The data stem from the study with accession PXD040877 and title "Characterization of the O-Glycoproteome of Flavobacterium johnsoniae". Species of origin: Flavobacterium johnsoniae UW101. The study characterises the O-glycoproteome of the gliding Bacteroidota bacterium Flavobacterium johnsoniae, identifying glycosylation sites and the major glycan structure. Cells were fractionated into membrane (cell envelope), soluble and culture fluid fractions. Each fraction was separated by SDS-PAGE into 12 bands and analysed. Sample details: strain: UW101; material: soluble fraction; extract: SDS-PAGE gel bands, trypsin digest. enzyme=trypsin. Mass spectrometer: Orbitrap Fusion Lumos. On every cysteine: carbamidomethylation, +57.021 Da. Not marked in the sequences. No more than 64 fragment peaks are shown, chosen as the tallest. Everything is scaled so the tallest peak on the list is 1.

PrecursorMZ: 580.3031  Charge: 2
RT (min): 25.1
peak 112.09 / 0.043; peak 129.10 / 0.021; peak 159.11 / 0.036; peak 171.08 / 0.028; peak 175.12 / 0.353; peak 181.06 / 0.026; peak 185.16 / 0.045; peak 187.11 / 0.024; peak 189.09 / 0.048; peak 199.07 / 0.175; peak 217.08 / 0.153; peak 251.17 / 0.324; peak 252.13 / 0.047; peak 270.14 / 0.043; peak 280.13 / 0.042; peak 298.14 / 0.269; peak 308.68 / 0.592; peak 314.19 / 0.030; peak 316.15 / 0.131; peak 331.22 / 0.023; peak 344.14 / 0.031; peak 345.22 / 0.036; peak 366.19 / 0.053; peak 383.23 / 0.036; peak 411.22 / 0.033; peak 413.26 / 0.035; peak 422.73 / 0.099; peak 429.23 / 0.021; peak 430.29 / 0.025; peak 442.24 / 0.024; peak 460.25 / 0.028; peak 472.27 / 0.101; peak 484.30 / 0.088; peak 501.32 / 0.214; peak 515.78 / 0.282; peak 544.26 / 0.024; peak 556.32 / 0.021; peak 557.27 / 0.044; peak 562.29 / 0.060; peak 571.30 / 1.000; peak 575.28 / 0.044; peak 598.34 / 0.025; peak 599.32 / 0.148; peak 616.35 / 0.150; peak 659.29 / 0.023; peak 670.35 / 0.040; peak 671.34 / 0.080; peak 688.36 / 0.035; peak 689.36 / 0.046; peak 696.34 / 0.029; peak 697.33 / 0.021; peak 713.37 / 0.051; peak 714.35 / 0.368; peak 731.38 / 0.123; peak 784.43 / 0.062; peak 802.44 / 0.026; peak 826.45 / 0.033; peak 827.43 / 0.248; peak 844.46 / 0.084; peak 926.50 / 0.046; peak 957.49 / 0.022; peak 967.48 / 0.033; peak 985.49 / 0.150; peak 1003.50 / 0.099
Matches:
* ESVIDDAVRR (99%)
PTMs: none
Theoretical neutral mass: 1158.5993 Da
Bonds covered: 9 of 9
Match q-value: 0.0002
Residues whose order the peaks leave open: none
Annotated peaks:
peak 112.09 / 0.043 = R-NH3 immonium; peak 129.10 / 0.021 = none; peak 159.11 / 0.036 = SV-CO internal; peak 171.08 / 0.028 = none; peak 175.12 / 0.353 = y1; peak 181.06 / 0.026 = none; peak 185.16 / 0.045 = none; peak 187.11 / 0.024 = SV internal; peak 189.09 / 0.048 = a2; peak 199.07 / 0.175 = b2-H2O; peak 217.08 / 0.153 = b2; peak 251.17 / 0.324 = none; peak 252.13 / 0.047 = none; peak 270.14 / 0.043 = none; peak 280.13 / 0.042 = none; peak 298.14 / 0.269 = b3-H2O; peak 308.68 / 0.592 = y5 2+; peak 314.19 / 0.030 = y2-NH3; peak 316.15 / 0.131 = b3; peak 331.22 / 0.023 = y2; peak 344.14 / 0.031 = IDD internal; peak 345.22 / 0.036 = none; peak 366.19 / 0.053 = y6 2+; peak 383.23 / 0.036 = none; peak 411.22 / 0.033 = b4-H2O; peak 413.26 / 0.035 = y3-NH3; peak 422.73 / 0.099 = y7 2+; peak 429.23 / 0.021 = b4; peak 430.29 / 0.025 = y3; peak 442.24 / 0.024 = DAVR internal; peak 460.25 / 0.028 = none; peak 472.27 / 0.101 = y8 2+; peak 484.30 / 0.088 = y4-NH3; peak 501.32 / 0.214 = y4; peak 515.78 / 0.282 = y9 2+; peak 544.26 / 0.024 = b5; peak 556.32 / 0.021 = none; peak 557.27 / 0.044 = none; peak 562.29 / 0.060 = none; peak 571.30 / 1.000 = precursor-H2O 2+; peak 575.28 / 0.044 = none; peak 598.34 / 0.025 = y5-H2O; peak 599.32 / 0.148 = y5-NH3; peak 616.35 / 0.150 = y5; peak 659.29 / 0.023 = b6; peak 670.35 / 0.040 = none; peak 671.34 / 0.080 = none; peak 688.36 / 0.035 = none; peak 689.36 / 0.046 = none; peak 696.34 / 0.029 = none; peak 697.33 / 0.021 = none; peak 713.37 / 0.051 = y6-H2O; peak 714.35 / 0.368 = y6-NH3; peak 731.38 / 0.123 = y6; peak 784.43 / 0.062 = none; peak 802.44 / 0.026 = none; peak 826.45 / 0.033 = y7-H2O; peak 827.43 / 0.248 = y7-NH3; peak 844.46 / 0.084 = y7; peak 926.50 / 0.046 = y8-NH3; peak 957.49 / 0.022 = a9; peak 967.48 / 0.033 = b9-H2O; peak 985.49 / 0.150 = b9; peak 1003.50 / 0.099 = none